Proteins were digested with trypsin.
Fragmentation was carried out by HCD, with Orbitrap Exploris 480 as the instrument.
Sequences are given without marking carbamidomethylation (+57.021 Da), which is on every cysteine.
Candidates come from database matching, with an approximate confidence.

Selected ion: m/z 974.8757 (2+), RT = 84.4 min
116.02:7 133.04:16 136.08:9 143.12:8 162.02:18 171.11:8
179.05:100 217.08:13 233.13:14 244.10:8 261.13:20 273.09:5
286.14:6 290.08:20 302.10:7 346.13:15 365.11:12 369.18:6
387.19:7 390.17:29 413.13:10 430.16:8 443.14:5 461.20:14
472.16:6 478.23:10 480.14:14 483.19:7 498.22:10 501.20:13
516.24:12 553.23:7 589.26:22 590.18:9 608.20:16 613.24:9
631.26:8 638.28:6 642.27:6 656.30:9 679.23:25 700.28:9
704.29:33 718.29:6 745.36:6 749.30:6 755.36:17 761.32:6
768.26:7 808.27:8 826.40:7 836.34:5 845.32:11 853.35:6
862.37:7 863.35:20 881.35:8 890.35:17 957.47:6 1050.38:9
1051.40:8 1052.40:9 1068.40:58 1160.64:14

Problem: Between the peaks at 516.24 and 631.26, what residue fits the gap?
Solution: Observed 115.02, residue mass 115.03, matched to aspartate (D).

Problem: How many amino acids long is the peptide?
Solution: Peptide length = 17 residues.

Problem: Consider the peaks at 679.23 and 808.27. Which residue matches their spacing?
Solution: A residue mass of 129.04, that of glutamate (E), matches the observed gap of 129.04.

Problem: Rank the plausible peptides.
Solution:
* GLDTEDSYPYEAQDGEC [almost certain]

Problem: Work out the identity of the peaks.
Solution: imm. C(cam) (133.04), imm. Y (136.08), a(2) (143.12), b(2) (171.11), y(1) (179.05), internal-DT (217.08), internal-YP-CO (233.13), internal-QD (244.10), internal-YP (261.13), b(3) (286.14), y(2)-H2O (290.08), internal-DGE (302.10), internal-DTE (346.13), y(3) (365.11), b(4)-H2O (369.18), b(4) (387.19), internal-PYE (390.17), internal-QDGE (430.16), internal-PYEA (461.20), y(4) (480.14), b(5)-H2O (498.22), b(5) (516.24), internal-YPYE (553.23), internal-PYEAQ (589.26), y(5)-H2O (590.18), y(5) (608.20), b(6)-H2O (613.24), b(6) (631.26), y(6) (679.23), b(7)-H2O (700.28), internal-PYEAQD (704.29), b(7) (718.29), y(7) (808.27), a(8) (853.35), b(8)-H2O (863.35), b(8) (881.35), y(9)-H2O (1050.38), y(9) (1068.40)

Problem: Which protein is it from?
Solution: Cathepsin L.1 isoform X1 (ctsl.1, A0A8M2B577), residues 199 to 215.

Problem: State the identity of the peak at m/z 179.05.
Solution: The signal at m/z 179.05 is annotated y(1): the last residue (C), charge 1+.

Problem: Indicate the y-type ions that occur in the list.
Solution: y1, y3, y4, y5, y6, y7 and y9.